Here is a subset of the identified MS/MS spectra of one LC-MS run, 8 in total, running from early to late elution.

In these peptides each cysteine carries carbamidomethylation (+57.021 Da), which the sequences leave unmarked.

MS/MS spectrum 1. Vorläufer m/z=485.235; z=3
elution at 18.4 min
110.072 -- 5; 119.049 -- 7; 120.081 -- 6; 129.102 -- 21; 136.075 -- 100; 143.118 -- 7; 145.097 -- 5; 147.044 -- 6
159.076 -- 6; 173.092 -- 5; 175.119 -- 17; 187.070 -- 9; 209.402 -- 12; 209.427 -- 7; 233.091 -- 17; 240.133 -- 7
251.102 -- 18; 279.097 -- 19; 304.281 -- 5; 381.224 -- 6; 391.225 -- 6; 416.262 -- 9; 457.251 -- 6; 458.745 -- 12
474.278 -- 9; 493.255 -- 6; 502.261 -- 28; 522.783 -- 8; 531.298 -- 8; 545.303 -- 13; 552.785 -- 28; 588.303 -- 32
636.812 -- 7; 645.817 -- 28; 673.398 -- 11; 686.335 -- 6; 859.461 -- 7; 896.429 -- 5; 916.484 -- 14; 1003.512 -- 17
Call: YDATSGGEKEIQR
Est. probability: 0.99
Formula: C60H96N18O24
Calculated monoisotopic mass: 1452.6845 Da
Matched intensity: 72%
Bonds covered: 10 of 12
Protein match: 26S proteasome regulatory subunit 4 homolog (TGGT1_267080, A0A125YSZ9)
Residues: 296-308
Matched peaks:
| m/z | ion |
|---|---|
| 136.075 | immonium Y |
| 145.097 | internal AT-CO |
| 159.076 | internal DA-CO |
| 173.092 | internal AT |
| 175.119 | y1 |
| 187.070 | internal DA |
| 251.102 | a2 |
| 279.097 | b2 |
| 416.262 | y3 |
| 458.745 | y8++ |
| 493.255 | y9-H2O++ |
| 502.261 | y9++ |
| 545.303 | y4 |
| 552.785 | y10++ |
| 588.303 | y11++ |
| 636.812 | y12-H2O++ |
| 645.817 | y12++ |
| 673.398 | y5 |
| 859.461 | y7 |
| 916.484 | y8 |
| 1003.512 | y9 |

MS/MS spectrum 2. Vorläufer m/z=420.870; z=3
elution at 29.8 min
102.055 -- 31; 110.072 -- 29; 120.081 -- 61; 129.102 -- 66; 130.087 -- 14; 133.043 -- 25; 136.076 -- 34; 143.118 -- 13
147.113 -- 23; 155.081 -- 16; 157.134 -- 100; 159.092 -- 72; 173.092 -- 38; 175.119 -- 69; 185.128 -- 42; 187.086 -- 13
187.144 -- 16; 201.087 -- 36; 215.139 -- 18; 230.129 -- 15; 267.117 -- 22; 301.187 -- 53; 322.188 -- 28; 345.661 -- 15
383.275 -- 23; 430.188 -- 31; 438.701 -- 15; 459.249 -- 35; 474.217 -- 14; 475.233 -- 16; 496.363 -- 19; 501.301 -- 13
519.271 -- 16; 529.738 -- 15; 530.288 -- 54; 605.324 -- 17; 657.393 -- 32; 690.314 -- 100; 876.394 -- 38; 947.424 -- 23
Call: LAEAWCAHFR
Est. probability: 0.99
Formula: C57H81N17O14S
Calculated monoisotopic mass: 1259.5870 Da
Matched intensity: 68%
Bonds covered: 8 of 9
Protein match: SWI2/SNF2 ISWI-like (AT hook) (TGGT1_273870, S7V4B2)
Residues: 1210-1219
Matched peaks:
| m/z | ion |
|---|---|
| 102.055 | immonium E |
| 110.072 | immonium H |
| 120.081 | immonium F |
| 133.043 | immonium C(cam) |
| 157.134 | a2 |
| 159.092 | immonium W |
| 173.092 | internal AE-CO |
| 175.119 | y1 |
| 185.128 | b2 |
| 201.087 | internal AE |
| 230.129 | y3++ |
| 322.188 | y2 |
| 345.661 | y5++ |
| 430.188 | y6-NH3++ |
| 438.701 | y6++ |
| 459.249 | y3 |
| 474.217 | y7++ |
| 529.738 | y8-H2O++ |
| 530.288 | y4 |
| 690.314 | y5 |
| 876.394 | y6 |
| 947.424 | y7 |

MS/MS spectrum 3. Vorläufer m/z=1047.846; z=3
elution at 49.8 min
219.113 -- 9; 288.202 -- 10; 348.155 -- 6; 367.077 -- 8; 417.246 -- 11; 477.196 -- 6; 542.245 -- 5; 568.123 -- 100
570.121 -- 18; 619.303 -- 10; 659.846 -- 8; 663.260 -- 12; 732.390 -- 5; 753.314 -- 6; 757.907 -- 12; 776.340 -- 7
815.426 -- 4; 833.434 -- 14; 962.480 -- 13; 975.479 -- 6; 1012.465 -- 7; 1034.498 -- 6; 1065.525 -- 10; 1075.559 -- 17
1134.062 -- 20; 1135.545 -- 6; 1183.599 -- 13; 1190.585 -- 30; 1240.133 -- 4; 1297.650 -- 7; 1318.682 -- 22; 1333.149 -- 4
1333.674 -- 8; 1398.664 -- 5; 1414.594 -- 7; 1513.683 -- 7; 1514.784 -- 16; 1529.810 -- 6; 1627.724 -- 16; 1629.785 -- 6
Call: AFEEADIVHSEGEVNPVKDLETISDELR
Est. probability: 0.99
Formula: C135H213N35O51
Calculated monoisotopic mass: 3140.5150 Da
Matched intensity: 63%
Bonds covered: 20 of 27
Protein match: Obg-like ATPase 1 (TGGT1_214350, A0A125YQA5)
Residues: 125-152
Matched peaks:
| m/z | ion |
|---|---|
| 219.113 | b2 |
| 288.202 | y2 |
| 348.155 | b3 |
| 417.246 | y3 |
| 477.196 | b4 |
| 619.303 | y5 |
| 659.846 | y11++ |
| 663.260 | b6 |
| 732.390 | y6 |
| 757.907 | y13++ |
| 776.340 | b7 |
| 815.426 | y7-H2O |
| 833.434 | y7 |
| 962.480 | y8 |
| 1012.465 | b9 |
| 1065.525 | y19++ |
| 1075.559 | y9 |
| 1134.062 | y20++ |
| 1183.599 | y21++ |
| 1190.585 | y10 |
| 1240.133 | y22++ |
| 1297.650 | y23++ |
| 1318.682 | y11 |
| 1333.149 | y24++ |
| 1414.594 | b13 |
| 1513.683 | b14 |
| 1514.784 | y13 |
| 1627.724 | b15 |

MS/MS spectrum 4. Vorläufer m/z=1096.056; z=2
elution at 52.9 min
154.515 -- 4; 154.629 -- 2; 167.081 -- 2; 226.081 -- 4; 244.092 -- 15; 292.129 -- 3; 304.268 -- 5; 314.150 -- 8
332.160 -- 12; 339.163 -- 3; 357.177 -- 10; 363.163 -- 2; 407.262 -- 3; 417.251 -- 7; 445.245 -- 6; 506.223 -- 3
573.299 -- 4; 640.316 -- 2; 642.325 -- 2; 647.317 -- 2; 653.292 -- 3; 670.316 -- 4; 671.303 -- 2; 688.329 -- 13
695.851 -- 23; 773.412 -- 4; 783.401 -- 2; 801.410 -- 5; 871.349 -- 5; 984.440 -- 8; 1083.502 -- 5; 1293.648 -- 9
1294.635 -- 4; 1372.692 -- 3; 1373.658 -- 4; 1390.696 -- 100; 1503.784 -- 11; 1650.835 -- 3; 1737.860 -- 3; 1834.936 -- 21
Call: QDIPSFLPPLVLSCTSSSSR
Est. probability: 0.99
Formula: C95H155N25O32S
Calculated monoisotopic mass: 2190.0991 Da
Matched intensity: 86%
Bonds covered: 10 of 19
Protein match: RNA helicase (TGGT1_226250, A0A125YSI6)
Residues: 635-654
Matched peaks:
| m/z | ion |
|---|---|
| 226.081 | b2-H2O |
| 244.092 | b2 |
| 332.160 | y3-NH3 |
| 339.163 | b3-H2O |
| 357.177 | b3 |
| 407.262 | internal PPLV |
| 445.245 | internal IPSF |
| 506.223 | y5-NH3 |
| 647.317 | y12++ |
| 670.316 | b6-H2O |
| 671.303 | b6-NH3 |
| 688.329 | b6 |
| 695.851 | y13++ |
| 773.412 | a7 |
| 783.401 | b7-H2O |
| 801.410 | b7 |
| 871.349 | y8 |
| 984.440 | y9 |
| 1083.502 | y10 |
| 1293.648 | y12 |
| 1372.692 | y13-H2O |
| 1373.658 | y13-NH3 |
| 1390.696 | y13 |
| 1503.784 | y14 |
| 1650.835 | y15 |
| 1737.860 | y16 |
| 1834.936 | y17 |

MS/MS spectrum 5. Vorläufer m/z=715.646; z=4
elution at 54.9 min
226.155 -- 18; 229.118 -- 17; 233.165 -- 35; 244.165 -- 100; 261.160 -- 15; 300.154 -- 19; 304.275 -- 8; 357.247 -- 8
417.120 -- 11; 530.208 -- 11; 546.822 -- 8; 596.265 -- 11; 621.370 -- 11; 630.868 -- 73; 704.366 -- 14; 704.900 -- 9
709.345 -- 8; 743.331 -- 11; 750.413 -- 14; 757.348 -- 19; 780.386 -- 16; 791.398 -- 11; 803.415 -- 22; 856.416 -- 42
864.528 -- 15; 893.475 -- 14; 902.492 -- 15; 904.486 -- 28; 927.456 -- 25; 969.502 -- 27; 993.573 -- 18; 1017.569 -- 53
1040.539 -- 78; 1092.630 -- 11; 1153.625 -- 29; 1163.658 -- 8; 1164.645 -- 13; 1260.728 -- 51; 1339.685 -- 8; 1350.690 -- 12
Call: IFETEHVIAILDAFPAVEGHSLLIPK
Est. probability: 0.99
Formula: C135H211N31O37
Calculated monoisotopic mass: 2858.5582 Da
Matched intensity: 64%
Bonds covered: 12 of 25
Protein match: Putative Hit family protein involved in cell-cycle regulation (TGGT1_243580, A0A125YTN5)
Residues: 157-182
Matched peaks:
| m/z | ion |
|---|---|
| 226.155 | y2-H2O |
| 229.118 | internal LD |
| 233.165 | a2 |
| 244.165 | y2 |
| 261.160 | b2 |
| 300.154 | internal LDA |
| 357.247 | y3 |
| 546.822 | y10++ |
| 630.868 | y12++ |
| 757.348 | b6 |
| 856.416 | b7 |
| 864.528 | y8 |
| 969.502 | b8 |
| 993.573 | y9 |
| 1040.539 | b9 |
| 1092.630 | y10 |
| 1153.625 | b10 |
| 1260.728 | y12 |

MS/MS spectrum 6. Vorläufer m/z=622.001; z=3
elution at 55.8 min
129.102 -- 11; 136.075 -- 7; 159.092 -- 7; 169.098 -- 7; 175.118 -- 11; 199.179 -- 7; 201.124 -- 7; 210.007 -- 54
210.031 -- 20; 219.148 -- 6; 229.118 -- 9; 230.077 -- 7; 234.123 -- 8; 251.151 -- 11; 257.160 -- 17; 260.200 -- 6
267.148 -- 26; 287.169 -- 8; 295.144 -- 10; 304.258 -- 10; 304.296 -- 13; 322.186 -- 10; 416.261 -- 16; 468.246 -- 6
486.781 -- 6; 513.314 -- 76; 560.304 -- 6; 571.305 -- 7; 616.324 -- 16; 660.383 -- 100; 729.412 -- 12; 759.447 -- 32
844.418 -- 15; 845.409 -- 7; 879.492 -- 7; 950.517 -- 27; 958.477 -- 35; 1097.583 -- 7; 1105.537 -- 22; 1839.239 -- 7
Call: LHAFFLDNFVFPALGR
Est. probability: 0.99
Formula: C92H130N22O20
Calculated monoisotopic mass: 1862.9832 Da
Matched intensity: 63%
Bonds covered: 10 of 15
Protein match: glutaminase (TGGT1_281490, A0A125YZ51)
Residues: 217-232
Matched peaks:
| m/z | ion |
|---|---|
| 169.098 | internal PA |
| 175.118 | y1 |
| 201.124 | internal LD-CO |
| 229.118 | internal LD |
| 230.077 | internal DN |
| 251.151 | b2 |
| 257.160 | y5++ |
| 267.148 | internal FF-CO |
| 295.144 | internal FF |
| 322.186 | b3 |
| 416.261 | y4 |
| 513.314 | y5 |
| 616.324 | b5 |
| 660.383 | y6 |
| 729.412 | b6 |
| 759.447 | y7 |
| 958.477 | b8 |
| 1105.537 | b9 |

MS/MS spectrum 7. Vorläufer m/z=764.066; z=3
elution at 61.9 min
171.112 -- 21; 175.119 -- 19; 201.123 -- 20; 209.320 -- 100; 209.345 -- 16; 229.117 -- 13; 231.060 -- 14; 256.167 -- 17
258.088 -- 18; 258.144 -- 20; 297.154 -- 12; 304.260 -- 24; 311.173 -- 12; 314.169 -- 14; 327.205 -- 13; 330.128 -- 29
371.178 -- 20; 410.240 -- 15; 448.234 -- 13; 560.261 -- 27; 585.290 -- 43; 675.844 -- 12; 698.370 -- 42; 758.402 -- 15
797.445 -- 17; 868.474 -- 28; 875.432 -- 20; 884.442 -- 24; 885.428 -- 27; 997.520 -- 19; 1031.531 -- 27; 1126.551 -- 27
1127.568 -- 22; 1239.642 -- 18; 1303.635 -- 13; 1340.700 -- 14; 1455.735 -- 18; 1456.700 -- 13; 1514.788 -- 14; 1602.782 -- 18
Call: AVGSLLFFDTLEEAVLHCIR
Est. probability: 0.99
Formula: C104H164N26O30S
Calculated monoisotopic mass: 2289.1827 Da
Matched intensity: 49%
Bonds covered: 14 of 19
Protein match: Pyruvate phosphate dikinase, pep/pyruvate binding domain-containing protein (TGGT1_290960, S7W4G5)
Residues: 656-675
Matched peaks:
| m/z | ion |
|---|---|
| 171.112 | b2 |
| 175.119 | y1 |
| 201.123 | internal SL |
| 258.144 | internal GSL |
| 297.154 | b4-H2O |
| 330.128 | internal EEA |
| 410.240 | b5-H2O |
| 448.234 | y3 |
| 585.290 | y4 |
| 698.370 | y5 |
| 758.402 | precursor-NH3+++ |
| 797.445 | y6 |
| 868.474 | y7 |
| 875.432 | y14++ |
| 997.520 | y8 |
| 1126.551 | y9 |
| 1239.642 | y10 |
| 1340.700 | y11 |
| 1455.735 | y12 |
| 1602.782 | y13 |

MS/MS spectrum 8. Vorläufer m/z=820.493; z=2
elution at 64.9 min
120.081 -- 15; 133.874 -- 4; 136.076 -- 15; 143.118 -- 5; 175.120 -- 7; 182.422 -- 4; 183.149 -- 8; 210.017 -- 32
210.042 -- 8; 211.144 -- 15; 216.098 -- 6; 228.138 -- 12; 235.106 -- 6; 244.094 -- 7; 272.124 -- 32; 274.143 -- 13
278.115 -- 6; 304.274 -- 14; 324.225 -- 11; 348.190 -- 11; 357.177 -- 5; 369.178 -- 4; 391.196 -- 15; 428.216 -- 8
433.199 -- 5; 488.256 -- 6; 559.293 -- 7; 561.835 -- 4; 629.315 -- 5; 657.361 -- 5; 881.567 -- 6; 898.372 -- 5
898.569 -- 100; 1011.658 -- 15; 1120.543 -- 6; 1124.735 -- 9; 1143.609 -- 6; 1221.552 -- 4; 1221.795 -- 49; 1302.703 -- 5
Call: VGDFPLLPLSLLLSR
Est. probability: 0.90
Formula: C78H130N18O20
Calculated monoisotopic mass: 1638.9709 Da
Matched intensity: 52%
Bonds covered: 6 of 14
Protein match: Uncharacterized protein (TGGT1_310300, S7USY1)
Residues: 190-204
Matched peaks:
| m/z | ion |
|---|---|
| 120.081 | immonium F |
| 175.120 | y1 |
| 183.149 | internal PL-CO |
| 211.144 | internal PL |
| 272.124 | b3 |
| 324.225 | internal PLL |
| 898.569 | y8 |
| 1011.658 | y9 |
| 1124.735 | y10 |
| 1221.795 | y11 |

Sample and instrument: Sample organism: Toxoplasma gondii GT1. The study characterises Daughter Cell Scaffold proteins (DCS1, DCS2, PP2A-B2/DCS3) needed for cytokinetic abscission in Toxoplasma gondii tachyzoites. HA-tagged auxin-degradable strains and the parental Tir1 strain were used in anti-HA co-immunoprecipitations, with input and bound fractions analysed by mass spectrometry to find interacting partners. Sample details: material: tachyzoites. Digest: trypsin. Instrument used: Q Exactive.